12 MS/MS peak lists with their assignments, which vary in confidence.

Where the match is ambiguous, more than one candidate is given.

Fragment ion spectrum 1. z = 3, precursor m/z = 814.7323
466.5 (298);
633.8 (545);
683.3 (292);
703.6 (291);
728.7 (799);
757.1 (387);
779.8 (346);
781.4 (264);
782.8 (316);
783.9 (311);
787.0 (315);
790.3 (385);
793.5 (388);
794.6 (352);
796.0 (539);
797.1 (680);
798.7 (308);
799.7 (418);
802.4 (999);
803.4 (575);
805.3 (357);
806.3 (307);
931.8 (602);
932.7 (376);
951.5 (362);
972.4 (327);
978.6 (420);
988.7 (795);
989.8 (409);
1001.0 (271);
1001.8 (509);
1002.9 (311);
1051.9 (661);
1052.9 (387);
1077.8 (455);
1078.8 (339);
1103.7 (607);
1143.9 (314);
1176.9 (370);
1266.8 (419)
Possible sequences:
  VFKPEYDVVVYDGPNSDETLR: fairly high
Intensity explained: 34%
Interpreted peaks: y9 at 988.7 | y10 at 1103.7 | y8 at 931.8 | b9 at 1077.8 | y11 at 1266.8 | y9 13C at 989.8 | y8 13C at 932.7 | b10 at 1176.9 | b14^2 at 805.3 | b9 13C at 1078.8 | y14^2 at 782.8 | y8^2 at 466.5 | y12^2 at 683.3 | y6-NH3 at 703.6

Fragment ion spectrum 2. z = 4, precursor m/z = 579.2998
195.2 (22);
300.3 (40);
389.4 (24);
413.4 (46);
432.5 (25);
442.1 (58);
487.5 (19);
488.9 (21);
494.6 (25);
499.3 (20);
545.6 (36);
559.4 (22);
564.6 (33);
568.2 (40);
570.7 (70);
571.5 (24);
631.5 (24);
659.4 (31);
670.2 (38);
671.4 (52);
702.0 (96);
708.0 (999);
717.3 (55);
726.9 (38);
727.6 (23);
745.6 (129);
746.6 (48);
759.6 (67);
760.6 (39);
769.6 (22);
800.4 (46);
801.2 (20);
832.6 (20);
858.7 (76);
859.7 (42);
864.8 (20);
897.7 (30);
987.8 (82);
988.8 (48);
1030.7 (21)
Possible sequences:
  GHPGTHEFLLLDDGKWQHVK: fairly high
Intensity explained: 50%
Interpreted peaks: b13-H2O^2 at 708.0 | b14^2 at 745.6 | y6^2 at 413.4 | b10^2 at 545.6 | b12^2 at 659.4 | b2 at 195.2 | b9^2 at 488.9 | y8^2 at 499.3

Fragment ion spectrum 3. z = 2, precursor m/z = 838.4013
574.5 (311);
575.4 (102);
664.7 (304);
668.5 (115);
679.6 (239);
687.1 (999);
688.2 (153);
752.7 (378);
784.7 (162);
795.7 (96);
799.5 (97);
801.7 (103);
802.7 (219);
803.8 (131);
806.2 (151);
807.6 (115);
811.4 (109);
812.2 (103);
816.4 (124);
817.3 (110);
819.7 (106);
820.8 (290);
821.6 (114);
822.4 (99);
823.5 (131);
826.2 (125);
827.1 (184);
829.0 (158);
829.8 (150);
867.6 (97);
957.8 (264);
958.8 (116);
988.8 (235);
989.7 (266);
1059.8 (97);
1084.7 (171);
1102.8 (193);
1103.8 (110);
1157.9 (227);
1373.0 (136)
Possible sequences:
  ATMPESAWDIPTTQK: high
Intensity explained: 47%
Interpreted peaks: y12^2 at 687.1 | y13^2 at 752.7 | y5 at 574.5 | b9 at 989.7 | y8 at 988.8 | y7 at 802.7 | b10 at 1102.8 | b10-H2O at 1084.7 | y7-H2O at 784.7 | y12 at 1373.0 | y7 13C at 803.8 | b10 13C at 1103.8 | y5 13C at 575.4 | y9 at 1059.8

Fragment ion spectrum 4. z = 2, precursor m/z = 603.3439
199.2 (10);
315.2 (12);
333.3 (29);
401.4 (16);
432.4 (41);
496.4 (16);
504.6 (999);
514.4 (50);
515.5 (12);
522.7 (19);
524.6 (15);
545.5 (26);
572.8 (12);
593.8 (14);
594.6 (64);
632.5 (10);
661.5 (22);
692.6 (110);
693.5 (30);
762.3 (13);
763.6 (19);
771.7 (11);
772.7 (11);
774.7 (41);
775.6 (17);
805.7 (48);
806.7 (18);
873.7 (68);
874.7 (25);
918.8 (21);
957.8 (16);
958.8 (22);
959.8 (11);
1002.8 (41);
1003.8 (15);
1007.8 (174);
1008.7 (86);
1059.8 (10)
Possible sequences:
  FALELVEAVSK: medium
Interpreted peaks: b8 at 873.7 | parent-H2O^2 at 594.6 | a7 at 774.7 | y3 at 333.3

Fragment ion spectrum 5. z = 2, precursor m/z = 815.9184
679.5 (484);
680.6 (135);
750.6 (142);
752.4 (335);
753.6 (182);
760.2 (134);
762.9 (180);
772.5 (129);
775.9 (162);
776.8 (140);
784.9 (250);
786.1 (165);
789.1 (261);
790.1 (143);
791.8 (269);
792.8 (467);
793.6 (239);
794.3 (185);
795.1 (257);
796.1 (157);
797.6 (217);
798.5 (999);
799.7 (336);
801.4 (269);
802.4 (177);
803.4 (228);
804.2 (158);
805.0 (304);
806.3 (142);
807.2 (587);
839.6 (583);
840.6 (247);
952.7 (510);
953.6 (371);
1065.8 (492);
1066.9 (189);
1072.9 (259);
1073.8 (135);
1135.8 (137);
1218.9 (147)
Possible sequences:
  LLDSHLISSSASGESK: fairly high
Intensity explained: 43%
Interpreted peaks: parent-H2O^2 at 807.2 | y9 at 839.6 | y10 at 952.7 | y11 at 1065.8 | b6 at 679.5 | b7 at 792.8 | y10 13C at 953.6 | y8 at 752.4 | y9 13C at 840.6 | b7 13C at 793.6 | y11 13C at 1066.9 | b6 13C at 680.6

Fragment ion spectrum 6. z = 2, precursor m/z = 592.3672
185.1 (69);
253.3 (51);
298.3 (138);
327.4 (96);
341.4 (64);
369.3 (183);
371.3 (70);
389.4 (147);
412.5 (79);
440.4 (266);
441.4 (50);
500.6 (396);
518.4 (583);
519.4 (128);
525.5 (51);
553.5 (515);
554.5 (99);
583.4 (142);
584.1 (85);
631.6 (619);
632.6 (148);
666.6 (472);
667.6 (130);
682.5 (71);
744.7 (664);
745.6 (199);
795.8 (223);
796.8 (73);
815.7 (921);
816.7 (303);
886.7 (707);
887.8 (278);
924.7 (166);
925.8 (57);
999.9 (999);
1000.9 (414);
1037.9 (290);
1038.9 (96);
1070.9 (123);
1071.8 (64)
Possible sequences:
  IALAALLEELK: high
Intensity explained: 96%
Interpreted peaks: y9 at 999.9 | y7 at 815.7 | y8 at 886.7 | y6 at 744.7 | y5 at 631.6 | y4 at 518.4 | b6 at 553.5 | b7 at 666.6 | y9 13C at 1000.9 | y9^2 at 500.6 | y7 13C at 816.7 | b10 at 1037.9 | y8 13C at 887.8 | b5 at 440.4 | b8 at 795.8 | y6 13C at 745.6 | b4 at 369.3 | b9 at 924.7 | y5 13C at 632.6 | y3 at 389.4 | parent-H2O^2 at 583.4 | b3 at 298.3 | b7 13C at 667.6 | y4 13C at 519.4 | y10 at 1070.9 | b6 13C at 554.5 | b10 13C at 1038.9 | a5 at 412.5 | b8 13C at 796.8 | y3-H2O at 371.3 | a4 at 341.4 | y10 13C at 1071.8 | b9 13C at 925.8 | a6 at 525.5 | b5 13C at 441.4

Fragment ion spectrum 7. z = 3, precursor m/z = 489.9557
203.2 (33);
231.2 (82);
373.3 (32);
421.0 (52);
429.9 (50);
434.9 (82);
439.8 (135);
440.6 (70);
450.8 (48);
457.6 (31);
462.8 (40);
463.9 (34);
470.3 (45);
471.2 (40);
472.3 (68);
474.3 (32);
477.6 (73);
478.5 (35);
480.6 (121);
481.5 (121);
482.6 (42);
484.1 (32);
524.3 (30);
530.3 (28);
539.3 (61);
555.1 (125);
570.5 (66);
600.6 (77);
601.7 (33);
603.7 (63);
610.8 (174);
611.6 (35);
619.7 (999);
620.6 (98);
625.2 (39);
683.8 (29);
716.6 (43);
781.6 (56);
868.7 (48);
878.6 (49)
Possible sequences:
  TEEGKPLILNVVR: high
Intensity explained: 51%
Interpreted peaks: y11^2 at 619.7 | y11-H2O^2 at 610.8 | y10^2 at 555.1 | b2 at 231.2 | b8^2 at 434.9 | y5 at 600.6 | b8 at 868.7 | y8^2 at 462.8 | y5 13C at 601.7 | a2 at 203.2 | y3 at 373.3

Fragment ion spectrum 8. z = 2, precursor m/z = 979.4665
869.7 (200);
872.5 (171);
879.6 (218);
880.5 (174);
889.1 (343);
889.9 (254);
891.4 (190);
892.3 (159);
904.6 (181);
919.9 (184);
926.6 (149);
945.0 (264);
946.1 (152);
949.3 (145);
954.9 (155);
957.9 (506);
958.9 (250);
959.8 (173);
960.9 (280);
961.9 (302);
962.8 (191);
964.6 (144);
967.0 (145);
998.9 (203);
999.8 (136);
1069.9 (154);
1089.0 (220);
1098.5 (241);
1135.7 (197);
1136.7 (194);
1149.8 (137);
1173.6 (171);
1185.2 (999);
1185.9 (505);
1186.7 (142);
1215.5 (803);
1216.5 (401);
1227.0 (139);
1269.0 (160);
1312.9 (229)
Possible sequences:
  TSNEDVYAVGDIATFPMK: low
Interpreted peaks: no ion series assigned

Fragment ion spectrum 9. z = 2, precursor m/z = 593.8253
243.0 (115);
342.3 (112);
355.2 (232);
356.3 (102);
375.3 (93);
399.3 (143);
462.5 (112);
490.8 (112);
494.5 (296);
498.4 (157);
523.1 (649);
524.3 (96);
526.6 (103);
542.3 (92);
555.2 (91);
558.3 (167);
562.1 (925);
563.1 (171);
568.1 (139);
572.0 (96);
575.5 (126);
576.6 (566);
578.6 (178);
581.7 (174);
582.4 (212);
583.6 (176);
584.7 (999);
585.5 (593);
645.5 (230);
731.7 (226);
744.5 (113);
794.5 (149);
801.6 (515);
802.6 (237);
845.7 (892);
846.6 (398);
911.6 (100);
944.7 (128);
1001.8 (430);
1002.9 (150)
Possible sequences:
  NAGVNGSVIVEK: high
Intensity explained: 37%
Interpreted peaks: parent-H2O^2 at 584.7 | y8 at 845.7 | y10 at 1001.8 | y8 13C at 846.6 | y7 at 731.7 | b7-H2O at 582.4 | y10 13C at 1002.9 | b9-H2O at 794.5 | y9 at 944.7 | b4 at 342.3 | b10 at 911.6 | y3 at 375.3

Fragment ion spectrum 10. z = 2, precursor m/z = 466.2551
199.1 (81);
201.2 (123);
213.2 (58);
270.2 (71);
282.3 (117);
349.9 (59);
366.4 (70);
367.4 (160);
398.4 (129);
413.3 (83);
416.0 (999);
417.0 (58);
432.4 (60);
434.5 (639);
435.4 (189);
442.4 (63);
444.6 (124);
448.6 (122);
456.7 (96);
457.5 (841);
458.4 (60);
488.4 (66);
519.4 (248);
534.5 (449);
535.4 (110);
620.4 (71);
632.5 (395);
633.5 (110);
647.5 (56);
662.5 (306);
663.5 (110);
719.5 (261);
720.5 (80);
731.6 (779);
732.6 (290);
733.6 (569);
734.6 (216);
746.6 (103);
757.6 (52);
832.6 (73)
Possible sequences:
  TPAQVM[Oxidation]LR: high
Intensity explained: 50%
Interpreted peaks: y7^2 at 416.0 | parent-H2O^2 at 457.5 | y6 at 733.6 | y4 at 534.5 | y5 at 662.5 | y6 13C at 734.6 | y3 at 435.4 | y6^2 at 367.4 | b4 at 398.4 | y5 13C at 663.5 | y4 13C at 535.4 | b2 at 199.1 | b3 at 270.2 | b7 at 757.6

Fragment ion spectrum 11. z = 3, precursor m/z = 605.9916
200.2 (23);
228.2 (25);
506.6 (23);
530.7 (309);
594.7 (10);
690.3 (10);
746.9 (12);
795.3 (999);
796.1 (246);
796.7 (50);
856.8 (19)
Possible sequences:
  NLPIEDVDVPVVGGHAGK: low
Interpreted peaks: y16^2 at 795.3 | y16^3 at 530.7 | b2 at 228.2 | a2 at 200.2

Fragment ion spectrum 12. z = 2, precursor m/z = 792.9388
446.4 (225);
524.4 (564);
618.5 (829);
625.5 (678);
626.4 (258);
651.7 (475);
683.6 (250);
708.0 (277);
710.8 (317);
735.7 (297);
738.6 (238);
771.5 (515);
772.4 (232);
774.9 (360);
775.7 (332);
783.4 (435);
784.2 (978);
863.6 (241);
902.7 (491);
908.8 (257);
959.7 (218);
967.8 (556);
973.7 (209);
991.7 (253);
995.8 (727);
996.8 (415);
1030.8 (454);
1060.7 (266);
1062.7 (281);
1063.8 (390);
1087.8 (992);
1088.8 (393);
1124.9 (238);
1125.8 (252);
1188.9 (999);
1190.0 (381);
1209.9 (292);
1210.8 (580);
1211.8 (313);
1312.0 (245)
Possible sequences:
  VAIITGGANGIGDATVR: high
Intensity explained: 52%
Interpreted peaks: y13 at 1188.9 | y12 at 1087.8 | parent-H2O^2 at 784.2 | y6 at 618.5 | b14 at 1210.8 | b11 at 967.8 | y9 at 902.7 | y14^2 at 651.7 | y11 at 1030.8 | y12 13C at 1088.8 | y13 13C at 1190.0 | b14 13C at 1211.8 | y15^2 at 708.0 | b8 at 683.6 | b15 at 1312.0 | y4 at 446.4 | y10 at 973.7

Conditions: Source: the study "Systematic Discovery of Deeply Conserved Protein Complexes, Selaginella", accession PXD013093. Sample: Selaginella moellendorffii. Peptides were produced with trypsin as the protease. Note that the instrument was Orbitrap Fusion Lumos. MS2 resolution: low (0.5 m/z tolerance).